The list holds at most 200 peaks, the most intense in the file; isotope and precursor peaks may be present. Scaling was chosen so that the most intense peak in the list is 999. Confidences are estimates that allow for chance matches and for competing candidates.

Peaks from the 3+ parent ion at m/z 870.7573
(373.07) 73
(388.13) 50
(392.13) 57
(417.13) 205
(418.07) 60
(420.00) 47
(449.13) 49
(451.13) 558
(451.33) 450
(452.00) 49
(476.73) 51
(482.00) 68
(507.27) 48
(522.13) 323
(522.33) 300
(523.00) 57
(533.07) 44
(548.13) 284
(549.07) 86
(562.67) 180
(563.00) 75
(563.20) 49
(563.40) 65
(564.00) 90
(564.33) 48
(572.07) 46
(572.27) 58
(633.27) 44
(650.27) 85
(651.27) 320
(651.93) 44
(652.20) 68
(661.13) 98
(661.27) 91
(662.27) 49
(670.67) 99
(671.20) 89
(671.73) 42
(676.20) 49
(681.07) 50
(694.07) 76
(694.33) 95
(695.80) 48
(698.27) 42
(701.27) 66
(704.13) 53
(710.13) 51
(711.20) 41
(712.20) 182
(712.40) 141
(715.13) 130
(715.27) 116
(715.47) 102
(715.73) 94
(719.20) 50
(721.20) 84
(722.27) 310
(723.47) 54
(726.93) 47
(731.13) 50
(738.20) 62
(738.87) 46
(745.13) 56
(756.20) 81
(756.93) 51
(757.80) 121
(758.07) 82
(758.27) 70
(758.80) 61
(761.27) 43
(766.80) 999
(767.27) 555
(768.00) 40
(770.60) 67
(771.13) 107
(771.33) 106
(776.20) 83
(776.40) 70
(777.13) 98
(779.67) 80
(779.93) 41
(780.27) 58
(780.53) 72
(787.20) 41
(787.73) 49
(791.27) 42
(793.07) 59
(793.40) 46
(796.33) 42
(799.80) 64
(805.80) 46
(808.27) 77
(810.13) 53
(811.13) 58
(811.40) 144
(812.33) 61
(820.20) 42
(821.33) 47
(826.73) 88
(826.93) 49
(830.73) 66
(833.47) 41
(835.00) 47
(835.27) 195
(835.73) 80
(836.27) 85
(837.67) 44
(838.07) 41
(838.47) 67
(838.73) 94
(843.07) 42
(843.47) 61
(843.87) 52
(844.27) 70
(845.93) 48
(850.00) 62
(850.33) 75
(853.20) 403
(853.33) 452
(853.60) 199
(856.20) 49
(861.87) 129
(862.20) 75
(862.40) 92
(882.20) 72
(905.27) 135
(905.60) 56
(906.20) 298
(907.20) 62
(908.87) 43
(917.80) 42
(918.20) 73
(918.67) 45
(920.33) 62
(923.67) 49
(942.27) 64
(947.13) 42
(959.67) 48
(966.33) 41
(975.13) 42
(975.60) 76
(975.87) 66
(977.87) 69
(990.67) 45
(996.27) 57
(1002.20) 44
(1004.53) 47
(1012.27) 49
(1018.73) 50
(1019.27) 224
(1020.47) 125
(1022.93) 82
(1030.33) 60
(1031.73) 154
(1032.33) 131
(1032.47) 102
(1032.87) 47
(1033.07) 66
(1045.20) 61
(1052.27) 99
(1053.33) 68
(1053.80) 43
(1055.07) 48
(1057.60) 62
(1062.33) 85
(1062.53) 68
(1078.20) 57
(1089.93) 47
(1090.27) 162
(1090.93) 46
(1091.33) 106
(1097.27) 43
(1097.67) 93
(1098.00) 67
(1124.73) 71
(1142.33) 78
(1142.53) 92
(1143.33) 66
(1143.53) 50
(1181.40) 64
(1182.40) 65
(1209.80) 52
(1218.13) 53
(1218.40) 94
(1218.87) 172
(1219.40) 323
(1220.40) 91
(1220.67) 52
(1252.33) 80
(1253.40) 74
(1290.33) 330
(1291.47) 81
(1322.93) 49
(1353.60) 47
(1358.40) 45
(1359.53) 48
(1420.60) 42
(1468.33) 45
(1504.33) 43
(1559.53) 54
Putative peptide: [TMTpro]-DSGPPPSTVSEAEFEDIMK[Glutaryl]R
ID confidence: about even, 40%
Alternative assignments: other (about even, 60%)
Observed mass: 2609.250 Da
Ion assignments:
mz,ion
417.13,y2
418.07,y2 M+1
507.27,b2
548.13,y3
549.07,y3 M+1
661.13,y4 or b4
715.27,b12(2+)
776.20,y5
835.27,y13(2+)
853.33,b14(2+)
905.27,y6
1032.33,b17(2+)
1052.27,y7 or y18(2+)
1097.67,b18(2+)
1142.53,b9
1143.33,b9 M+1
1218.87,b19(2+)

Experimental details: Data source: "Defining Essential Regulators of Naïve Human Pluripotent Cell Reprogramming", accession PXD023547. The sample was obtained from Homo sapiens. Sample details: material: pluripotent stem cell chromatin; extract: anti-PCGF3+5 chromatin immunoprecipitation (RIME). The proteins were cleaved with trypsin. MS/MS on Orbitrap Fusion Lumos, fragmentation by CID. Fragment tolerance: 0.5 m/z.